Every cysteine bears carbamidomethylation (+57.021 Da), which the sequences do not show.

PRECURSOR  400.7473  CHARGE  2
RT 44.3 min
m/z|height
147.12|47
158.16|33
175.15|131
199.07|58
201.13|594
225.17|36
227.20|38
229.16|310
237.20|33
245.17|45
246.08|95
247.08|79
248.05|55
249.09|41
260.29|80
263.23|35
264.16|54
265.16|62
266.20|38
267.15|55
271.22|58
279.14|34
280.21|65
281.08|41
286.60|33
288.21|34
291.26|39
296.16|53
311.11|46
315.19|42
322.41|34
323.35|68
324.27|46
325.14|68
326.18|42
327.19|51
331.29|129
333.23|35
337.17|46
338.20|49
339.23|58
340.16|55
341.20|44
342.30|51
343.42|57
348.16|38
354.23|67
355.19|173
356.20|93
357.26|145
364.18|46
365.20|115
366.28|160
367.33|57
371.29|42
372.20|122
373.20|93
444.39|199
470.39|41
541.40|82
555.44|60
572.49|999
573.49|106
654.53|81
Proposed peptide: DIQLALK
Conf.: 90%
Other candidates: DLQLALK (confidence 10%)
These differ only by I and L, which have the same mass.
Modifications: none; Monoisotopic mass: 799.4804 Da; Bonds covered: 5 of 6; Measured neutral mass: 799.480 Da; Order not shown by the fragments: D1-I2
Peak identities, assuming the first: 572.49 is y5+; 201.13 is a2+; 229.16 is b2+; 444.39 is y4+; 357.26 is b3+; 331.29 is y3+; 573.49 is y5+ M+1; 541.40 is b5+; 654.53 is b6+; 260.29 is y2+; 555.44 is y5-NH3+; 339.23 is b3-H2O+; 147.12 is y1+; 470.39 is b4+

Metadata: Organism(s): Trypanosoma cruzi Dm28c. Conditions of this sample: strain: Dm28c; genotype: wild type. Enzymatic digestion was performed using trypsin. MS instrument: LTQ Orbitrap XL ETD. Fragment masses are of low resolution, good to about 0.5 m/z.